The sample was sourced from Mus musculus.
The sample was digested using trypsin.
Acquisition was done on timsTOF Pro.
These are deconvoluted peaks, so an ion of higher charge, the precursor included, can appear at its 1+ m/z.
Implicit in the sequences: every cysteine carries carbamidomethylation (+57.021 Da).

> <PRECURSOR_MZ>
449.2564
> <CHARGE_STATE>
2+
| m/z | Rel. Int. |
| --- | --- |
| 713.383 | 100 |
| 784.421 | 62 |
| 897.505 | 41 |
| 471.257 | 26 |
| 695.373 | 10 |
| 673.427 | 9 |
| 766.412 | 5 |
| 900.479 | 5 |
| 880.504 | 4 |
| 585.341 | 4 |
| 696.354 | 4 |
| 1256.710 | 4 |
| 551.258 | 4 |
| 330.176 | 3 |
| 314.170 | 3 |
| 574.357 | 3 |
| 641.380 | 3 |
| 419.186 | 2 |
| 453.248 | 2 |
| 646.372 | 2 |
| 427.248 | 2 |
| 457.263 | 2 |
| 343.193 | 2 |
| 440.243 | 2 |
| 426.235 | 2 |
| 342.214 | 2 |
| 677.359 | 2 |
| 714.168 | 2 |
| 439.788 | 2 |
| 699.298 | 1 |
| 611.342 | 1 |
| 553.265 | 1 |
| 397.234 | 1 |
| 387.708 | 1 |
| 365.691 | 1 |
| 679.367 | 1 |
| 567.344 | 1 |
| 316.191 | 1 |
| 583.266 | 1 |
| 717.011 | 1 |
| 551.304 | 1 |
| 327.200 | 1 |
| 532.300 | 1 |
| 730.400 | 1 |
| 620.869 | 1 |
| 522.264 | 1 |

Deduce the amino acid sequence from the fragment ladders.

Neutral precursor mass: 896.498 Da, from m/z 449.2564 at charge 2+.

y ladder, read from the C-terminal end, beginning with water plus a proton (19.018):
y 471.257: +452.239 = an open gap
y 713.383: +242.126 = maybe E + L/I, or K + N; order not shown
y 784.421: +71.038 = A
Intact peptide (MH+) less the final y ion: 113.08 = L/I

b series, read from the N-terminus, beginning at a proton (1.007):
b 314.170: +313.163 = an open gap
b 427.248: +113.078 = L/I
b 641.380: +214.132 = maybe L/I + T; order not shown
Subtracting water and the last b ion from MH+: 238.11 = maybe H + T; order not shown

Given the precursor mass, the b ion at 314.170 and the y ion at 713.383 break bonds that are 129.04 apart: E

From these steps alone: LAEL[214.132][238.11]. Each L may be isoleucine.

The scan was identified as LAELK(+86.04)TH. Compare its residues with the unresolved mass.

214.132 = K(+86.04) (calculated 214.132)
238.11 = TH (calculated 238.107)
Total: 896.497 Da calculated, 896.498 Da from the precursor.

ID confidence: probable, 90%
Explained peaks: 471.257 (y3) | 713.383 (y5) | 784.421 (y6) | 314.170 (b3) | 427.248 (b4) | 641.380 (b5) | 453.248 (y3-H2O) | 695.373 (y5-H2O) | 696.354 (y5-NH3) | 766.412 (y6-H2O) | 440.243 (precursor-H2O(2+)) | 897.505 (precursor) | 457.263 (int ELK(+86.04))